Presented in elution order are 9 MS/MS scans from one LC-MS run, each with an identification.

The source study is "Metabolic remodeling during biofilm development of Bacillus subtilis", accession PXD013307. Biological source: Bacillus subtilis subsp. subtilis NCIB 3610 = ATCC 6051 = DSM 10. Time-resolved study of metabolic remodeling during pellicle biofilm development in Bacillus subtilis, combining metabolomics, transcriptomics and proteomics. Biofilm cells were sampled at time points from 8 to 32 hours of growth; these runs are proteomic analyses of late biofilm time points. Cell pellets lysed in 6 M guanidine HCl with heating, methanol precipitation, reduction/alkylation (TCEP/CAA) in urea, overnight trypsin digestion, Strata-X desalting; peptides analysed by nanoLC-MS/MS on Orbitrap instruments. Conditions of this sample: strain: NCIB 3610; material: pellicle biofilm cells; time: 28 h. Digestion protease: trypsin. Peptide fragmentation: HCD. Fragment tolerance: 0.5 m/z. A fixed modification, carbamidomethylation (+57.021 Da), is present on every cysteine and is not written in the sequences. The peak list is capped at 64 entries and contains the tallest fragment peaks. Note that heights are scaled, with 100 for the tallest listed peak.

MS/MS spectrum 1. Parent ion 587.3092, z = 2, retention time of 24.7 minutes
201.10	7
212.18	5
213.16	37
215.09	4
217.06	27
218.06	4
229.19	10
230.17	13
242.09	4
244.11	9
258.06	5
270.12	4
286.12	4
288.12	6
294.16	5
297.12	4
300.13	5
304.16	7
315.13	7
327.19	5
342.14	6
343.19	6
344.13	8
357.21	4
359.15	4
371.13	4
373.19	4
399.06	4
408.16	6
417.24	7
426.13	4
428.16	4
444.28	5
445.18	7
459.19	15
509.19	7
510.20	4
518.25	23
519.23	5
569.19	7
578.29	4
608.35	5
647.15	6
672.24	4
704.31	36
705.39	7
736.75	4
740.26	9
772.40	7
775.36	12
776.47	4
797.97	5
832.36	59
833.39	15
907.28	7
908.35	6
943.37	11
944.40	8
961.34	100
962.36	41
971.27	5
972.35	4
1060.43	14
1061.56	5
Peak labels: b2 (213.16) | y2-H2O (286.12) | y2 (304.16) | b3 (342.14) | y6-H2O(2+) or y6-NH3(2+) (344.13) | a4 (371.13) | y3 (417.24) | b6-H2O (509.19) | y4 (518.25) | y4+i (519.23) | p-H2O(2+) (578.29) | y6 (704.31) | y6+i (705.39) | b8-NH3 (740.26) | y7 (775.36) | y7+i (776.47) | y8 (832.36) | y8+i (833.39) | y9-H2O (943.37) | y9 (961.34) | y9+i (962.36) | y10 (1060.43) | y10+i (1061.56)
Assignment: IVEGAGETLER - very high, 99%
PTMs: none | Error: +0.1 ppm | Protein match: Leucine--tRNA ligase (leuS, P36430) | Taxon: Bacillus subtilis | Precursor neutral mass: 1172.604 Da | Residues whose order the peaks leave open: G6-E7, E10-R11

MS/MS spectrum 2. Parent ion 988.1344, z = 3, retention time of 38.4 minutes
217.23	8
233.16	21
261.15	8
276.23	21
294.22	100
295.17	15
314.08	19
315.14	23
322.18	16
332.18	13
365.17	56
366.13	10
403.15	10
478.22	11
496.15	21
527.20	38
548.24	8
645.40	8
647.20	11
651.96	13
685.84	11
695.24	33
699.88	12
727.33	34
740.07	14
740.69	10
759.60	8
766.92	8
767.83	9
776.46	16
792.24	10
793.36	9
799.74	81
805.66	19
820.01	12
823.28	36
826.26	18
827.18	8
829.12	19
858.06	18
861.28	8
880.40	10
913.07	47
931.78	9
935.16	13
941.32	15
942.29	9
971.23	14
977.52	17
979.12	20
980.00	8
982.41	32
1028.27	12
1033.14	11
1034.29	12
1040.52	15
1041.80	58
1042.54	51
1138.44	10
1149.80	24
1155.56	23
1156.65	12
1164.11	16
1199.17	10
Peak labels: y2-H2O (276.23) | y2 (294.22) | b3 (315.14) | y3 (365.17) | y3+i (366.13) | y4 (478.22) | b5 (527.20) | b10-H2O(2+) (548.24) | b18(3+) (695.24) | b12(2+) (699.88) | b19(3+) (727.33) | b20(3+) (776.46) | b21(3+) (805.66) | y8 (880.40) | b16(2+) (913.07) | b17(2+) (977.52) | b18-H2O(2+) (1033.14) | b18(2+) (1041.80) | y10 (1138.44) | b20(2+) (1164.11)
Assignment: GTRPDTNEEIERHSSDEEPFSALAFK - high, 90%
PTMs: none | Error: +2.5 ppm | Protein match: Elongation factor G (fusA, P80868) | Taxon: Bacillus subtilis | Precursor neutral mass: 2961.381 Da | Residues whose order the peaks leave open: G1-R3, P4-D5, T6-R12, H13-D16, F25-K26

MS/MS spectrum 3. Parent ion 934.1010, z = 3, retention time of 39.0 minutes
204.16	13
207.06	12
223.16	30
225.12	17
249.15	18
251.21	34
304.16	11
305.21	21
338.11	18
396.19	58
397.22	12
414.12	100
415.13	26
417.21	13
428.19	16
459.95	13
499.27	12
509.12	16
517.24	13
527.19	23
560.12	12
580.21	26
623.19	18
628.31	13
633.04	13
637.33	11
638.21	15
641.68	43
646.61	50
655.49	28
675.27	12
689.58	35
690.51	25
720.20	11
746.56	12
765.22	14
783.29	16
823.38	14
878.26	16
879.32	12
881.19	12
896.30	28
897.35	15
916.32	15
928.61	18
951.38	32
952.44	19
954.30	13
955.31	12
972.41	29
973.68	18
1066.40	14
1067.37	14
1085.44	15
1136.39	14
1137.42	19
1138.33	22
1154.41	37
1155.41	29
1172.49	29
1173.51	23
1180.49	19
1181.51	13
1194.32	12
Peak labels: a2 (249.15) | y2 (304.16) | b3-H2O (396.19) | b3-H2O+i (397.22) | b3 (414.12) | b3+i (415.13) | y3 (417.21) | a4 (499.27) | b4 (527.19) | y4 (580.21) | y10(2+) (641.68) | b11(2+) (655.49) | y11(2+) (689.58) | y12(2+) (746.56) | y6 (823.38) | y7 (951.38) | y7+i (952.44) | b8 or y16(2+) (972.41) | y8 (1066.40) | b9 (1085.44) | y19(2+) (1137.42) | b10-H2O (1154.41) | b10 (1172.49) | b10+i (1173.51) | y9 (1180.49) | y9+i (1181.51) | y20(2+) (1194.32)
Assignment: EFHLNSEDISHLPTNDQNEYIER - very high, 99%
PTMs: none | Error: +2.7 ppm | Protein match: Plipastatin synthase subunit E (ppsE, O31827) | Taxon: Bacillus subtilis | Precursor neutral mass: 2799.281 Da | Residues whose order the peaks leave open: E1-H3, N5-I9, N18-E19, E22-R23

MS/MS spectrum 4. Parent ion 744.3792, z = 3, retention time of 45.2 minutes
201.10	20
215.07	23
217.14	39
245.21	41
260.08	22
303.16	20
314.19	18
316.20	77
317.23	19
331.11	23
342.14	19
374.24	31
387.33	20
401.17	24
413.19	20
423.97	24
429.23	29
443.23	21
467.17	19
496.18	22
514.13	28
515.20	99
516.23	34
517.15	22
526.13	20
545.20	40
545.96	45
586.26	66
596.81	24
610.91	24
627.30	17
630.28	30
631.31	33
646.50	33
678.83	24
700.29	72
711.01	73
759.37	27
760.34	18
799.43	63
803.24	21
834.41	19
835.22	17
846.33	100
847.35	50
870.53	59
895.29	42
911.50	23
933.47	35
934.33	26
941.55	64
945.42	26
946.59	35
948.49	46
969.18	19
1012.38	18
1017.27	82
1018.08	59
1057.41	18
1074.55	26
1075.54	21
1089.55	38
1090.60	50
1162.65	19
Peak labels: y2 (260.08) | y7(2+) (423.97) | b4 (443.23) | b5-H2O (496.18) | b5 (514.13) | y4 or b10(2+) (515.20) | b6 (627.30) | y5 (630.28) | y19(3+) (711.01) | y6 or y13(2+) (759.37) | y14(2+) (803.24) | y7 (846.33) | y7+i (847.35) | y16(2+) (895.29) | y8 (945.42) | y18(2+) (1017.27) | y9 (1074.55) | y9+i (1075.54)
Assignment: TPPFAISDQAEEVSEDVRLK - very high, 99%
PTMs: none | Error: +1.8 ppm | Protein match: Aspartate--tRNA(Asp/Asn) ligase (aspS, O32038) | Taxon: Bacillus subtilis | Precursor neutral mass: 2230.116 Da | Residues whose order the peaks leave open: P3-F4, S7-E11, S14-E15, D16-R18, L19-K20

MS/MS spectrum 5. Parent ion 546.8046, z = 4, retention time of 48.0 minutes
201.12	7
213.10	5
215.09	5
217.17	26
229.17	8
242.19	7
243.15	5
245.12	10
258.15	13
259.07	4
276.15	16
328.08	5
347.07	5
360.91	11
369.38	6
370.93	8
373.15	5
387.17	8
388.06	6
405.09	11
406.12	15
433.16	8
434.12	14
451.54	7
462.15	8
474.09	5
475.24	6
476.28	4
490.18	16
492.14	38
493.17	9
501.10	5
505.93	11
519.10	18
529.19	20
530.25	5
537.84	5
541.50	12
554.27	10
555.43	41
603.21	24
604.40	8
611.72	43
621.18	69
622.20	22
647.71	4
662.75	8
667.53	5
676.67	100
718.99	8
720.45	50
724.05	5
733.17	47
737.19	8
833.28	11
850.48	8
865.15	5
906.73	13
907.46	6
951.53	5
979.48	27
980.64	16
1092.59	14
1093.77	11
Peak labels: b2 (245.12) | y2-H2O (258.15) | y2 (276.15) | b3 (373.15) | y3-H2O (387.17) | y3 (405.09) | y4-H2O (474.09) | y4 (492.14) | y4+i (493.17) | b9(2+) (505.93) | b10(2+) (555.43) | b11(2+) (611.72) | y5 (621.18) | y5+i (622.20) | b12(2+) (676.67) | y6 (720.45) | b13(2+) (733.17) | y7 (833.28) | y16(2+) (906.73) | b10-NH3 (1092.59) | b10-NH3+i (1093.77)
Assignment: MLKPLGDRVVIELVESEEK - very high, 99%
PTMs: none | Error: +1.0 ppm | Protein match: Co-chaperonin GroES (groES, P28599) | Taxon: Bacillus subtilis | Precursor neutral mass: 2183.189 Da | Residues whose order the peaks leave open: M1-L2, P4-V9, E18-K19

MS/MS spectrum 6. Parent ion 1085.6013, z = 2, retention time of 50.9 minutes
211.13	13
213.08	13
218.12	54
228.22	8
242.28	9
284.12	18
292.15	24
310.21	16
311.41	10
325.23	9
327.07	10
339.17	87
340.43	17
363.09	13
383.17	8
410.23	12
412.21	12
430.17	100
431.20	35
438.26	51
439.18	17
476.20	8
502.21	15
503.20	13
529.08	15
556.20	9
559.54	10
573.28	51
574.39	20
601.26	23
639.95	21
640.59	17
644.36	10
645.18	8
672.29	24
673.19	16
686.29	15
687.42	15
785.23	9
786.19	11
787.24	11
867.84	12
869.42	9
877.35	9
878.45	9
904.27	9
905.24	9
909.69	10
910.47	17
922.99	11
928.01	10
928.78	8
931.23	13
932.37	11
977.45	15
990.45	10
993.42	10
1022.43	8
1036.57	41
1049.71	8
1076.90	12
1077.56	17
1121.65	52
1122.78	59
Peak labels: y2 (218.12) | b3-H2O (292.15) | b3 (310.21) | a4 (410.23) | y4-H2O (412.21) | y4 (430.17) | y4+i (431.20) | b4 (438.26) | b4+i (439.18) | a5 (573.28) | b5 (601.26) | a6 (644.36) | b6 (672.29) | b8-NH3 (869.42) | b9 (1049.71) | y10 (1121.65)
Assignment: VPIQYALTYPDRLPLPDAK - very high, 99%
PTMs: none | Error: +2.1 ppm | Protein match: 1-deoxy-D-xylulose 5-phosphate reductoisomerase (dxr, O31753) | Taxon: Bacillus subtilis | Precursor neutral mass: 2169.188 Da | Residues whose order the peaks leave open: V1-I3, L7-Y9, P10-L15, P16-D17, A18-K19

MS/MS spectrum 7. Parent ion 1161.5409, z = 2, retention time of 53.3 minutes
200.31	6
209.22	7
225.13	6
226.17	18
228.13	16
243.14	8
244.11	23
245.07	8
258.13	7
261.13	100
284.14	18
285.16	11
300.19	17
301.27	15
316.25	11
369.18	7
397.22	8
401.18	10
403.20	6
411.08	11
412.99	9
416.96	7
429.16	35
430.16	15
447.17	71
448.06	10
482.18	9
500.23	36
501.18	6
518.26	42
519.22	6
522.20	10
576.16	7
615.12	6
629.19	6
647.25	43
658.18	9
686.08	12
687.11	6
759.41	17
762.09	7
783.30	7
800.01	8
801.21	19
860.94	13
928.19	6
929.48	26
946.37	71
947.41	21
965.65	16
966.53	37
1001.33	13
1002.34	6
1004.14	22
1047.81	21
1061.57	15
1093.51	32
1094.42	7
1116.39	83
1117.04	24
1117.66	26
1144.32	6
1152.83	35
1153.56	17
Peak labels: y2-H2O (243.14) | y2-NH3 (244.11) | y2 (261.13) | y3-H2O (429.16) | y3 (447.17) | y3+i (448.06) | y4-H2O (500.23) | y4 (518.26) | y4+i (519.22) | y5-H2O (629.19) | y5 (647.25) | b6 (759.41) | y8 (946.37) | y8+i (947.41) | b8 (1001.33) | b8+i (1002.34) | y16(2+) (1004.14) | y17(2+) (1061.57) | y9 (1093.51) | y9+i (1094.42) | b9 (1116.39) | p-H2O(2+) (1152.83)
Assignment: AEDTWRLEDIFPSDEAWNK - very high, 99%
PTMs: none | Error: +3.1 ppm | Protein match: Oligopeptidase PepF (pepF, O31605) | Taxon: Bacillus subtilis | Precursor neutral mass: 2321.067 Da | Residues whose order the peaks leave open: A1-E2, T4-R6, L7-E8, P12-D14, N18-K19

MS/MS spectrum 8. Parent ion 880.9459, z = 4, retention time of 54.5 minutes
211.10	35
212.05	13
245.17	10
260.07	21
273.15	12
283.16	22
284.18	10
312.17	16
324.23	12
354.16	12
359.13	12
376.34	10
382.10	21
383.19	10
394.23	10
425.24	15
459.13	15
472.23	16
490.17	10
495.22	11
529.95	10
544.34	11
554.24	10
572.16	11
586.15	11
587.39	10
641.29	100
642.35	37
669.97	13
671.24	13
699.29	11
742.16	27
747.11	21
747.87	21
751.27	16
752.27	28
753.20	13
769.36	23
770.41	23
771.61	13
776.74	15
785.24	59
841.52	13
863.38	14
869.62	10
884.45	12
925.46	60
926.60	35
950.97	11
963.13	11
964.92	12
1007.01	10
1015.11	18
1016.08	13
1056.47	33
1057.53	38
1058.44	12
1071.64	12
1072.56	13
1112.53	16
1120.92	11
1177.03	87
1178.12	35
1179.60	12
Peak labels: b2 (211.10) | y2 (260.07) | b3 (324.23) | y3 (359.13) | b4 (425.24) | y5 (544.34) | b5-H2O (554.24) | y6 (641.29) | y6+i (642.35) | b6 (671.24) | y7 (769.36) | y9 (925.46) | y9+i (926.60) | y10 (1056.47) | a10 (1057.53) | b21(2+) (1177.03)
Assignment: LPITFVGPMENHDRSDNIGEEIMGVQPNAVLK - high, 90%
PTMs: none | Error: +1.6 ppm | Protein match: Uncharacterized protein YtoQ (ytoQ, O34305) | Taxon: Bacillus subtilis | Precursor neutral mass: 3519.754 Da | Residues whose order the peaks leave open: L1-P2, F5-V6, G7-E21, G24-V25, N28-A29, L31-K32

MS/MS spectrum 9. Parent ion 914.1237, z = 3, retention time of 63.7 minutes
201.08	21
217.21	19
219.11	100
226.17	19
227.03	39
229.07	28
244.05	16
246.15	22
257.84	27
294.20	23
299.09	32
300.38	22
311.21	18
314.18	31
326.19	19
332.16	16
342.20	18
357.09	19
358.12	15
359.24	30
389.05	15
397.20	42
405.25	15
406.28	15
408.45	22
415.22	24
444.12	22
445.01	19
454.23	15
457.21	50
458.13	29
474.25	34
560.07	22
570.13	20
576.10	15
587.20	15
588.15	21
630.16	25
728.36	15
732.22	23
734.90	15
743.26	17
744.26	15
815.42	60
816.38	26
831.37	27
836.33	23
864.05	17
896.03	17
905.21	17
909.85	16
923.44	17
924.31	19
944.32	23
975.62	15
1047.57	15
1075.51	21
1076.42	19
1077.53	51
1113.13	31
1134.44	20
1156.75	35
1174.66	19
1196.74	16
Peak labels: b2-H2O (201.08) | b2 (219.11) | y2 (246.15) | y5(2+) (294.20) | b3 (332.16) | y3-NH3 (342.20) | y3 (359.24) | y7(2+) (408.45) | y4-NH3 (457.21) | y4 (474.25) | y5 (587.20) | b6 (588.15) | y7 (815.42) | y7+i (816.38) | b9 (923.44) | y9 (1075.51) | b20(2+) or y19(2+) (1077.53) | y10 (1174.66)
Assignment: SMLGQAGFMTGIKEDVMEPMIDLVK - very high, 99%
PTMs: none | Error: +5.0 ppm | Protein match: Putative formate dehydrogenase YrhE (yrhE, Q795Y4) | Taxon: Bacillus subtilis | Precursor neutral mass: 2739.349 Da | Residues whose order the peaks leave open: S1-M2, G4-A6, G7-M9, T10-D15, M17-E18, P19-M20, V24-K25